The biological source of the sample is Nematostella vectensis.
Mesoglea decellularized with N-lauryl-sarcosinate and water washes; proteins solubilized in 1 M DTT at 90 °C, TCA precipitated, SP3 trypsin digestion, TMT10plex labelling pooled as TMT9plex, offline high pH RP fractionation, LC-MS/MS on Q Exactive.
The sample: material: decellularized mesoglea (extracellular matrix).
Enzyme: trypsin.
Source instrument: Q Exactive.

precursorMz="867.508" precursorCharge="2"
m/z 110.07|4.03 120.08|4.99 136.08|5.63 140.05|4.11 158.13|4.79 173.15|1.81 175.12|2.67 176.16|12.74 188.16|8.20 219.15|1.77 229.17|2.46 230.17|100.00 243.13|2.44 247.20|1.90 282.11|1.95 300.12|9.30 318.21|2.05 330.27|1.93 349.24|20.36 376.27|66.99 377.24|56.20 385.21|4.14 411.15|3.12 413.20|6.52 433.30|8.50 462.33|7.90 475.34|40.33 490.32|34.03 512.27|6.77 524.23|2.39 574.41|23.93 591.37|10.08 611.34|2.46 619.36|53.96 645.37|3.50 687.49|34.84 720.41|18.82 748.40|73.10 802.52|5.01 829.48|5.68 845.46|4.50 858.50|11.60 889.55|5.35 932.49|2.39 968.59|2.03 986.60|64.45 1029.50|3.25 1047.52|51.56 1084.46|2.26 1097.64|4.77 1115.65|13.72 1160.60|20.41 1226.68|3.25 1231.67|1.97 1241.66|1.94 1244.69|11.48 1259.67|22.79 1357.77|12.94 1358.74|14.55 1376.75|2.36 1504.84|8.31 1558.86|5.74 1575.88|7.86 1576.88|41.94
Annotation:
| m/z | ion |
|---|---|
| 376.27 | y1 +K(+229.16) |
| 475.34 | y2 +V |
| 574.41 | y3 +V |
| 687.49 | y4 +I |
| 802.52 | y5 +D |
| 889.55 | y6 +S |
| 986.60 | y7 +P |
| 1115.65 | y8 +E |
| 1244.69 | y9 +E |
| 1357.77 | y10 +L |
| 377.24 | b1 +(+229.16)-F |
| 490.32 | b2 +L |
| 619.36 | b3 +E |
| 748.40 | b4 +E |
| 845.46 | b5 +P |
| 932.49 | b6 +S |
| 1047.52 | b7 +D |
| 1160.60 | b8 +I |
| 1259.67 | b9 +V |
| 1358.74 | b10 +V |
| 968.59 | y7-H2O |
| 1097.64 | y8-H2O |
| 1226.68 | y9-H2O |
| 1029.50 | b7-H2O |
| 1241.66 | b9-H2O |
| 349.24 | a1 |
| 462.33 | a2 |
| 591.37 | a3 |
| 720.41 | a4 |
| 1231.67 | a9 |
| 858.50 | prec-H2O++ |
| 243.13 | int LE |
| 282.11 | int PSD-H2O |
| 300.12 | int PSD |
| 413.20 | int PSDI |
| 512.27 | int PSDIV |
| 611.34 | int PSDIVV |
| 120.08 | immonium F |
| 230.17 | cleaved tag |
Peptide: (+229.16)-FLEEPSDIVVK(+229.16) - 0.99
Modifications: a TMT 6/10/11-plex tag on the N-terminus and a TMT 6/10/11-plex tag on K11
Chemical formula: C75[13C]8H134N14[15N]2O23
Theoretical neutral mass: 1733.0017 Da
Intensity explained: 85%
Bond coverage: 10 of 10
Measured neutral mass: 1733.001 Da
Specificity: one end was not made by the enzyme
Order not fixed by the main ion series: none